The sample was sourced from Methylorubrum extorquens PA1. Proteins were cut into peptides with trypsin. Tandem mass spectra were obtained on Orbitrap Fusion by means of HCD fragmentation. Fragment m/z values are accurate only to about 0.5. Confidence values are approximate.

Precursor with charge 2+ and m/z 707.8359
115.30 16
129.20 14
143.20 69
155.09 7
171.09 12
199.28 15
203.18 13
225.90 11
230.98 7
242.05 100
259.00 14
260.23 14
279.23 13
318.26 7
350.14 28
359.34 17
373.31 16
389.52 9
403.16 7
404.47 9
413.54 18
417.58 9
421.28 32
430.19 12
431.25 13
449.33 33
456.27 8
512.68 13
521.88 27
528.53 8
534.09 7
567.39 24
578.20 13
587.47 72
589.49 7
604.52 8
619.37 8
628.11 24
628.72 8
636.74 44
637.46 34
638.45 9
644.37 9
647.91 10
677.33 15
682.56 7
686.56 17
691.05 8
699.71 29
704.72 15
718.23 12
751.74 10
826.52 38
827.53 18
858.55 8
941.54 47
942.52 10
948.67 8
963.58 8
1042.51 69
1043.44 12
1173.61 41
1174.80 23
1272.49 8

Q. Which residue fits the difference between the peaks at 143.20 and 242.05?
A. Between the peaks lies a gap of 98.85, matching valine (V), for which the residue mass is 99.07.

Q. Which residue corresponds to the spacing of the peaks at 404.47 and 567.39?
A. Observed 162.92, residue mass 163.06, matched to tyrosine (Y).

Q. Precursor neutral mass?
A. Neutral mass = 2 × (m/z − 1.00728) = 1413.657 Da.

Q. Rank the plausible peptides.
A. (carb)-VVMTDGSDYKTR, 0.85

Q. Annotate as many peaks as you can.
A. 115.30 (a1), 143.20 (b1), 242.05 (b2), 373.31 (b3), 404.47 (y3), 456.27 (b4-18), 521.88 (y9^2), 567.39 (y4), 587.47 (y10^2), 589.49 (b5), 636.74 (y11^2), 682.56 (y5), 826.52 (y7), 827.53 (y7+i), 941.54 (y8), 942.52 (y8+i), 1042.51 (y9), 1043.44 (y9+i), 1173.61 (y10), 1174.80 (y10+i)

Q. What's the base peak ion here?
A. You are looking at b2 at m/z 242.05, which corresponds to the first 2 residues (VV), charge 1+.

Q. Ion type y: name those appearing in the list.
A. y3, y4, y5, y7, y8, y9, y10 and y11.

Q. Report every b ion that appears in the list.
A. b1, b2, b3 and b5.